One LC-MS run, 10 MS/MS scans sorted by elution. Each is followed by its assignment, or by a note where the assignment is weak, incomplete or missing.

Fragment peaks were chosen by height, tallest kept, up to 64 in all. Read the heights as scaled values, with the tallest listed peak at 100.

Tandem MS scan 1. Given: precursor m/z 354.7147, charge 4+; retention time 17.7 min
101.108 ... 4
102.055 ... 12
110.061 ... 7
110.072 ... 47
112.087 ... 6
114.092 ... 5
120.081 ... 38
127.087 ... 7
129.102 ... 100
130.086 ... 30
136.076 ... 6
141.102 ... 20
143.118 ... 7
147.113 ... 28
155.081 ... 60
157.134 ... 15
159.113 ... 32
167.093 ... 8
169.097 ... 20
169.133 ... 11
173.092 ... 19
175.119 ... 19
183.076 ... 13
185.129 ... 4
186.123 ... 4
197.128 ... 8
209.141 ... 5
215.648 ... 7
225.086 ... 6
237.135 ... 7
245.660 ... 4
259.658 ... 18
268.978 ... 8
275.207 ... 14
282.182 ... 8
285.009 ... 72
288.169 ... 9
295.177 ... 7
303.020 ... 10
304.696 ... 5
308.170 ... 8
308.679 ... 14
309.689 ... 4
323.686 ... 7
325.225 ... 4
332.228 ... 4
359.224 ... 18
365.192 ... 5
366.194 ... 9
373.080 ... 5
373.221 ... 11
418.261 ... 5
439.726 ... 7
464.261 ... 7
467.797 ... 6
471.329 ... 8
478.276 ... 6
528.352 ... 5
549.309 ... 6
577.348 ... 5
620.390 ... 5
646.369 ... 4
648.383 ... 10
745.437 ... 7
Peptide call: EAPAIVH[+57.0215]AVPVKK
Confidence: 30%
Lower-ranked matches: EAPAIVHAVPVK[+57.0215]K (confidence 10%)
Matched peaks, assuming the first: 101.108 immonium K | 102.055 a1 | 110.072 immonium H | 129.102 y1-H2O | 130.086 y1-NH3 | 147.113 y1 | 173.092 a2 | 183.076 b2-H2O | 275.207 y2 | 282.182 internal PAI | 304.696 y11^4 | 325.225 internal PVK | 365.192 internal VH[+57.0215]A | 418.261 y7^2 | 464.261 internal VH[+57.0215]AV | 467.797 y8^2 | 471.329 y4 | 478.276 internal AIVH[+57.0215] | 646.369 internal PAIVH[+57.0215]A

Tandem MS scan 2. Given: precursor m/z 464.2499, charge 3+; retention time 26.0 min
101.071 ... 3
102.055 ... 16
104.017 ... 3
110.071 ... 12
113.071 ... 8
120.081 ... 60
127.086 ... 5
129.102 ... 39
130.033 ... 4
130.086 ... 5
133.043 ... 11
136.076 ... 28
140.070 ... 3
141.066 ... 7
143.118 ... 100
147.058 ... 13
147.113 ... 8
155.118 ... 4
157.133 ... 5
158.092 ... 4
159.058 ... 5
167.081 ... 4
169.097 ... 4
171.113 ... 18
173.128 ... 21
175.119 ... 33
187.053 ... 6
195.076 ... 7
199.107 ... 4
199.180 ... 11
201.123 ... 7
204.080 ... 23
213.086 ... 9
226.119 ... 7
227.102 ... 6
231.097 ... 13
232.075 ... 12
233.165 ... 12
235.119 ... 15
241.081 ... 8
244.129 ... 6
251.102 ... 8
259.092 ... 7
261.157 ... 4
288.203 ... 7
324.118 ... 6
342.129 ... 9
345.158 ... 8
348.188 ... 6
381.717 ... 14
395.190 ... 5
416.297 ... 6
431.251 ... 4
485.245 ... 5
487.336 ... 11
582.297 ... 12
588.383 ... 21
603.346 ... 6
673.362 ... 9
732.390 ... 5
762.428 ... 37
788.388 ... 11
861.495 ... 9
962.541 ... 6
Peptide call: no reliable match

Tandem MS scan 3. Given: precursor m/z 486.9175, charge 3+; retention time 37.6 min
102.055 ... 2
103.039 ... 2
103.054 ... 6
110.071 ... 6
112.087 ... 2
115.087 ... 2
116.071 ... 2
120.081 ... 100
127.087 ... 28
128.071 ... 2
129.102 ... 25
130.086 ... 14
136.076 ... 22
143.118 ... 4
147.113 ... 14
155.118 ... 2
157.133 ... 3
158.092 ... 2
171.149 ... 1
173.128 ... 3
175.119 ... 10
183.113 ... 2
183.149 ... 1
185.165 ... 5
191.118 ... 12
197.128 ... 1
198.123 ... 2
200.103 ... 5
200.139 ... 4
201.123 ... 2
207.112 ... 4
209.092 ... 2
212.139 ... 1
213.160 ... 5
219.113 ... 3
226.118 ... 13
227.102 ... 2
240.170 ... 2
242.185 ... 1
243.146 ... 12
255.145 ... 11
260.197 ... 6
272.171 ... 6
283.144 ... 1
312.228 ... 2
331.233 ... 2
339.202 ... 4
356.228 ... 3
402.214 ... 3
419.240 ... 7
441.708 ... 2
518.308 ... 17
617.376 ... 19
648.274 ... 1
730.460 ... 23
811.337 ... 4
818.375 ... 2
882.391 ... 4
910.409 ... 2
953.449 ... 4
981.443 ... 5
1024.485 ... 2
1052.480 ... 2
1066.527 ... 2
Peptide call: FAYFDRDNVALK
Confidence: 60%
Matched peaks: 112.087 immonium R-NH3 | 120.081 immonium F | 129.102 y1-H2O | 130.086 y1-NH3 | 136.076 immonium Y | 147.113 y1 | 191.118 a2 | 219.113 b2 | 242.185 y2-H2O | 260.197 y2 | 331.233 y3

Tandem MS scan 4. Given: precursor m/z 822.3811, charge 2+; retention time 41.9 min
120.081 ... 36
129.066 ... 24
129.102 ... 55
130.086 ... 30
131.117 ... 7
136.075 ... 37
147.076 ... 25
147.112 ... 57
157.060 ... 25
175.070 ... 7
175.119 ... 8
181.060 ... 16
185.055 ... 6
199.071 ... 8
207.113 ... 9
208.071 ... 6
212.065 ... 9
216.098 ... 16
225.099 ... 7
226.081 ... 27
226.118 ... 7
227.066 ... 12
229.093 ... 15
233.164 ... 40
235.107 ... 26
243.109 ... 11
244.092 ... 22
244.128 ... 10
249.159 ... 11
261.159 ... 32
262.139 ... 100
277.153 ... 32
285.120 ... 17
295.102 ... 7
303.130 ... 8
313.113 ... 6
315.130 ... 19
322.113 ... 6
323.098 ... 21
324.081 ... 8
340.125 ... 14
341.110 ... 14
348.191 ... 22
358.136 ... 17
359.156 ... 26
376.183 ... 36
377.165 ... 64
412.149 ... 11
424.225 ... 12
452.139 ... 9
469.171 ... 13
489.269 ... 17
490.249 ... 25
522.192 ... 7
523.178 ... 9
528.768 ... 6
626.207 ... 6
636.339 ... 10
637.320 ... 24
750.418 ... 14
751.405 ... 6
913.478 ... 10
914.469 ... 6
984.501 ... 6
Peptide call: SSQNNEAYLFIN[+0.9840]DK
Confidence: 98%
Share of listed intensity explained: 78%
Order taken from the database: N4-E6, Y8-L9
Matched peaks: 120.081 immonium F | 129.102 y1-H2O | 130.086 y1-NH3 | 136.075 immonium Y | 147.076 a2 | 147.112 y1 | 157.060 b2-H2O | 175.070 b2 | 207.113 internal AY-CO | 216.098 internal SQ | 226.081 internal NE-H2O | 229.093 internal NN | 233.164 internal LF-CO | 235.107 internal AY | 243.109 internal QN | 244.092 internal NE | 244.128 y2-H2O | 249.159 internal YL-CO | 261.159 internal LF | 262.139 y2 | 277.153 internal YL | 285.120 b3-H2O | 303.130 b3 | 315.130 internal NEA | 340.125 internal NNE-H2O | 348.191 internal AYL | 358.136 internal NNE | 359.156 y3-H2O | 376.183 internal FIN[+0.9840] | 377.165 y3 | 424.225 internal YLF | 489.269 internal LFIN[+0.9840] | 490.249 y4 | 637.320 y5 | 913.478 y7 | 984.501 y8

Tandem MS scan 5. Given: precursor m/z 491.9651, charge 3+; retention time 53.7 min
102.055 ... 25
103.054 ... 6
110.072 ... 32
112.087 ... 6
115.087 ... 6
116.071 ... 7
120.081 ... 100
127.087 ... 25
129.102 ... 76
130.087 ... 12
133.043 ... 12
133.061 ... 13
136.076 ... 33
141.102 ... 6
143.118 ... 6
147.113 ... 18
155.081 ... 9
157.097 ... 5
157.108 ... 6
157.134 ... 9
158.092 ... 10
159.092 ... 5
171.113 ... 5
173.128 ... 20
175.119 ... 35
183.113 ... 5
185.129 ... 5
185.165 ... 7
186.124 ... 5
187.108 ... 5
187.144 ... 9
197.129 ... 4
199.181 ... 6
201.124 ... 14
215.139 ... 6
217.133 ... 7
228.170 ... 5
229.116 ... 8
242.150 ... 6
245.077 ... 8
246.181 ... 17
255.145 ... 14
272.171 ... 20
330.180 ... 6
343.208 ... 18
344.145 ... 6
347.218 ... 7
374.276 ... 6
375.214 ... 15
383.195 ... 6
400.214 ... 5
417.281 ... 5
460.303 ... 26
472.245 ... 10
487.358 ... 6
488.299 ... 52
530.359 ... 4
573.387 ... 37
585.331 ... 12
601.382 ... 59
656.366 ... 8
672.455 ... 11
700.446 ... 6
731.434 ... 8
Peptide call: RFALLVEDLK[+43.0058]VK
Confidence: 80%
Matched peaks: 102.055 immonium E | 112.087 immonium R-NH3 | 120.081 immonium F | 129.102 y1-H2O | 130.087 y1-NH3 | 147.113 y1 | 228.170 y2-H2O | 246.181 y2 | 344.145 internal VED | 347.218 a3 | 375.214 b3 | 417.281 y3 | 460.303 a4 | 488.299 b4 | 530.359 y4 | 573.387 a5 | 601.382 b5 | 672.455 a6 | 700.446 b6

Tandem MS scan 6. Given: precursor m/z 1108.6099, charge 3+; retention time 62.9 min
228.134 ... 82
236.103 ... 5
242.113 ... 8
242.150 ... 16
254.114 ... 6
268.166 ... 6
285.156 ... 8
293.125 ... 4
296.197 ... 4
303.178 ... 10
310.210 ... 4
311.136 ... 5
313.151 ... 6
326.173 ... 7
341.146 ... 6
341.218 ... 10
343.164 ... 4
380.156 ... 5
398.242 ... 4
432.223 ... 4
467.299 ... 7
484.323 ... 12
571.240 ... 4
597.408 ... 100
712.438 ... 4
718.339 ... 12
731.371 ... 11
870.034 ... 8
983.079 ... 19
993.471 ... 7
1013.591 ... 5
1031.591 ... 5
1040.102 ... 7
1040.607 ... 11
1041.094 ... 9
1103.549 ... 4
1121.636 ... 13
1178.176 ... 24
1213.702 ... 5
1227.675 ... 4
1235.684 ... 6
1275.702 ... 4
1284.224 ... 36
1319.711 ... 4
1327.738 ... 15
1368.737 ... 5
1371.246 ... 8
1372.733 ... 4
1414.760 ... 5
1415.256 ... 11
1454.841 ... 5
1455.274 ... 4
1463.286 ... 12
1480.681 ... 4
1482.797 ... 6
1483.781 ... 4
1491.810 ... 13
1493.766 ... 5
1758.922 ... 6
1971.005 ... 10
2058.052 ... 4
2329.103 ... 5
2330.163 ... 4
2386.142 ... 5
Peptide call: LNIGPSSSPDIYNPEAGRIKTVTSLDLPVLR at M+1
Confidence: 99%
Share of listed intensity explained: 71%
Order taken from the database: L1-N2, P14-E15, A16-K20, T21-V22, T23-L25, P28-R31
Matched peaks: 228.134 b2 | 242.113 internal GPS | 268.166 internal IGP | 285.156 internal NIG | 326.173 internal PDI | 341.146 internal NPE | 341.218 b3 | 398.242 b4 | 467.299 y4-NH3 | 484.323 y4 | 571.240 internal PSSSPD | 597.408 y5 | 712.438 y6 | 870.034 y16^2 | 983.079 y18^2 | 1013.591 y9 | 1031.591 y19-NH3^2 | 1040.102 y19^2 | 1040.607 y19^2 iso1 | 1121.636 y20^2 | 1178.176 y21^2 | 1213.702 y11 | 1235.684 y22^2 | 1275.702 y23-NH3^2 | 1284.224 y23^2 | 1327.738 y24^2 | 1371.246 y25^2 | 1414.760 y26^2 | 1415.256 y26^2 iso1 | 1463.286 y27^2 | 1482.797 y28-H2O^2 | 1491.810 y28^2

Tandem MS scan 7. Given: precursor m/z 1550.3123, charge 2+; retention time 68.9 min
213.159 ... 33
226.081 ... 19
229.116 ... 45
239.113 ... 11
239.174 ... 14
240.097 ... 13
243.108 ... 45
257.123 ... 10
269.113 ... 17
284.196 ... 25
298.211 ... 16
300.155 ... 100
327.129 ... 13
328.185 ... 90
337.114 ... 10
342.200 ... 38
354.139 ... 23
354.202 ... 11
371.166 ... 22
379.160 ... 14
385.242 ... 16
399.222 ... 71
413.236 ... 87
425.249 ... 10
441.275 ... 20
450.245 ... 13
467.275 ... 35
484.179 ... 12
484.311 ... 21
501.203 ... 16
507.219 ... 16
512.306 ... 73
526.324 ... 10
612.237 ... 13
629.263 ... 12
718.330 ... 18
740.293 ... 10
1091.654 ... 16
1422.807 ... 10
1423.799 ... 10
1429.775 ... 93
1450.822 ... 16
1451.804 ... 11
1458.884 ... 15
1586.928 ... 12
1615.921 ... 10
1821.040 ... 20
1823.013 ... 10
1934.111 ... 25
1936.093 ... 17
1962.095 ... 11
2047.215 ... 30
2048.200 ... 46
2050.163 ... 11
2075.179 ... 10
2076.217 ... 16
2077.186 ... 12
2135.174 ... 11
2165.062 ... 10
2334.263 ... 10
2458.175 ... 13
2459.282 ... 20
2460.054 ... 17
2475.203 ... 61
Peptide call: VLDLAIPVNRPGQLQSFLLSGNQNQQSY
Confidence: 90%
Share of listed intensity explained: 44%
Order taken from the database: V1-L2, P7-N9, P11-L18, S20-Q26, S27-Y28
Matched peaks: 213.159 b2 | 269.113 y2 | 298.211 internal LAI | 300.155 internal DLA | 328.185 b3 | 342.200 internal LDL | 371.166 internal QNQ | 379.160 y3-H2O | 413.236 internal LDLA | 441.275 b4 | 484.311 a5 | 507.219 y4-H2O | 512.306 b5 | 1091.654 b10 | 1934.111 a18 | 1962.095 b18 | 2075.179 b19 | 2165.062 y19 | 2458.175 y22-NH3 | 2475.203 y22

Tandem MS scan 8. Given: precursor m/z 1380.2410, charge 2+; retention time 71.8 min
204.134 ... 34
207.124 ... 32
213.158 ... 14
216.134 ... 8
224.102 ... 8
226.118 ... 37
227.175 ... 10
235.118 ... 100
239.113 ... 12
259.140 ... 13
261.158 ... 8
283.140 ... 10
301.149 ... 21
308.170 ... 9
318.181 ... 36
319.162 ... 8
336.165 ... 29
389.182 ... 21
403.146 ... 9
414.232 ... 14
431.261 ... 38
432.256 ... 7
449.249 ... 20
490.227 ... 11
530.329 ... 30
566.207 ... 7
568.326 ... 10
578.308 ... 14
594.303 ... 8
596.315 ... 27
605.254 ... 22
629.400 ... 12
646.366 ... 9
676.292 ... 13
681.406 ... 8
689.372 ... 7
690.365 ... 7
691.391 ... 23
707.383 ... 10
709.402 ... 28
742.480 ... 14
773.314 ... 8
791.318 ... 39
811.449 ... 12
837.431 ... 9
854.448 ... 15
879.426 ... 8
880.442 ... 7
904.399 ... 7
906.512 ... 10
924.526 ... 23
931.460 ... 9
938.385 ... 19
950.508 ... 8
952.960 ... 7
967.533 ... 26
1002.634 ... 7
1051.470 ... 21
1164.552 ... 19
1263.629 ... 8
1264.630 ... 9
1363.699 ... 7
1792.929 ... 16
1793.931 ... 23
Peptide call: SK[+43.0058]PHTLFLPQYTDADFILVVLNGK
Confidence: 80%
Matched peaks: 204.134 y2 | 259.140 b2 | 301.149 y3-NH3 | 336.165 internal PHT | 389.182 internal PQY | 403.146 internal TDAD | 414.232 y4-NH3 | 431.261 y4 | 449.249 internal PHTL | 490.227 internal PQYT | 530.329 y5 | 594.303 b5 | 596.315 internal PHTLF | 605.254 internal PQYTD | 629.400 y6 | 676.292 internal PQYTDA | 689.372 b6-H2O | 707.383 b6 | 709.402 internal PHTLFL | 742.480 y7 | 837.431 b7-NH3 | 854.448 b7 | 879.426 b15^2 | 950.508 b8-NH3 | 952.960 b16^2 | 967.533 b8 | 1002.634 y9 | 1792.929 y16 | 1793.931 y16 iso1

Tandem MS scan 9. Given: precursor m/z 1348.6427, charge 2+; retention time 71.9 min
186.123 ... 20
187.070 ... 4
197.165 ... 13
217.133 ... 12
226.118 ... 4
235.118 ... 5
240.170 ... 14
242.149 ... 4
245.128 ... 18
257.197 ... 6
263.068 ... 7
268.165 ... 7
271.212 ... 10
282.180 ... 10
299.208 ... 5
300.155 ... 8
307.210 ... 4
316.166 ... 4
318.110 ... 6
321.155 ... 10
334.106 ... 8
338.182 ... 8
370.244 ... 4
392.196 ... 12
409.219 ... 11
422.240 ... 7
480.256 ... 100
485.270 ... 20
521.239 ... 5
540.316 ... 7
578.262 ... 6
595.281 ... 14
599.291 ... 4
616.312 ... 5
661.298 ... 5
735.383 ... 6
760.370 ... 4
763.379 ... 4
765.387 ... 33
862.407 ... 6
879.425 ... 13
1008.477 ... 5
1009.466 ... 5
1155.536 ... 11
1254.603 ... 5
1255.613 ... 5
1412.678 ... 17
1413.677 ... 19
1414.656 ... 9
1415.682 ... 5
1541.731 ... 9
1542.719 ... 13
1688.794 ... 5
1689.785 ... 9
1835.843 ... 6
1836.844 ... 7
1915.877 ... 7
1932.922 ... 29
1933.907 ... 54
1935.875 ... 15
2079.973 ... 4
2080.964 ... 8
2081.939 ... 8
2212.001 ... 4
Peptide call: K[+58.0055]IADMFPFFEGTVFENGIDAAYR
Confidence: 70%
Matched peaks: 187.070 internal AD | 217.133 internal FP-CO | 245.128 internal FP | 282.180 b2-H2O | 300.155 internal IAD | 318.110 internal ADM | 321.155 y2-NH3 | 338.182 y2 | 392.196 y3-NH3 | 409.219 y3 | 480.256 y4 | 521.239 internal PFFE | 578.262 y5-NH3 | 595.281 y5 | 599.291 b5-H2O | 765.387 y7 | 862.407 y8-NH3 | 879.425 y8 | 1008.477 b8 | 1155.536 b9 | 1254.603 y11 | 1255.613 y11 iso1 | 1412.678 y13 | 1413.677 y13 iso1 | 1541.731 b13 | 1688.794 b14 | 1689.785 b14 iso1 | 1835.843 y16 | 1836.844 y16 iso1 | 1915.877 y17-NH3 | 1932.922 y17 | 2079.973 y18 | 2080.964 y18 iso1

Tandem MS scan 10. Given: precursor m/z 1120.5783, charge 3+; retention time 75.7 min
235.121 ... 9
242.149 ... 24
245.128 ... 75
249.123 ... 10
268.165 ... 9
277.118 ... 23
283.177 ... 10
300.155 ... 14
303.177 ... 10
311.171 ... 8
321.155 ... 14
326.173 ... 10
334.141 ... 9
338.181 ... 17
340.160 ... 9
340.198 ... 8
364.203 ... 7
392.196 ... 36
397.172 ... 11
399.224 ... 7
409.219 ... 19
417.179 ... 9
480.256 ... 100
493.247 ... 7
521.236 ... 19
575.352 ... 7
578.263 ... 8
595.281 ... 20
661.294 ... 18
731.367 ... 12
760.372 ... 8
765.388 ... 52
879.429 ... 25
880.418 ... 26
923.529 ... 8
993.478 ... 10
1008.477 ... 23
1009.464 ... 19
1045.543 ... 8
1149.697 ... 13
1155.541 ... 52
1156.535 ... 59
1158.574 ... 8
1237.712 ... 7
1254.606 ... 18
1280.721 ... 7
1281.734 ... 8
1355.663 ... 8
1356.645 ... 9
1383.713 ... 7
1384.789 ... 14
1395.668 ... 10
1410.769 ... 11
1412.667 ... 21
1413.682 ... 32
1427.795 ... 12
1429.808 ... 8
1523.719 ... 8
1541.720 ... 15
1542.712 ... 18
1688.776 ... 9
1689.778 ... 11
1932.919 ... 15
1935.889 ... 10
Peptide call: IILGPK[+100.0160]KIADMFPFFEGTVFENGIDAAYR
Confidence: 50%
Lower-ranked matches: IILGPKK[+100.0160]IADMFPFFEGTVFENGIDAAYR (confidence 40%)
Matched peaks, assuming the first: 245.128 internal FP | 249.123 internal FE-CO | 268.165 internal LGP | 277.118 internal FE | 300.155 internal IAD | 321.155 y2-NH3 | 326.173 internal PK[+100.0160] | 334.141 internal FEG | 338.181 y2 | 392.196 y3-NH3 | 409.219 y3 | 480.256 y4 | 521.236 internal PFFE | 575.352 b10^2 | 578.263 y5-NH3 | 595.281 y5 | 765.388 y7 | 879.429 y8 | 1008.477 y9 | 1149.697 b10 | 1155.541 y10 | 1156.535 y10 iso1 | 1254.606 y11 | 1280.721 b11 | 1281.734 b11 iso1 | 1355.663 y12 | 1395.668 y13-NH3 | 1410.769 b12-NH3 | 1412.667 y13 | 1413.682 y13 iso1 | 1427.795 b12 | 1523.719 y14-H2O | 1541.720 y14 | 1542.712 y14 iso1 | 1688.776 y15 | 1689.778 y15 iso1 | 1932.919 y17

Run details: The digestion used trypsin. Fragment ions were generated by HCD.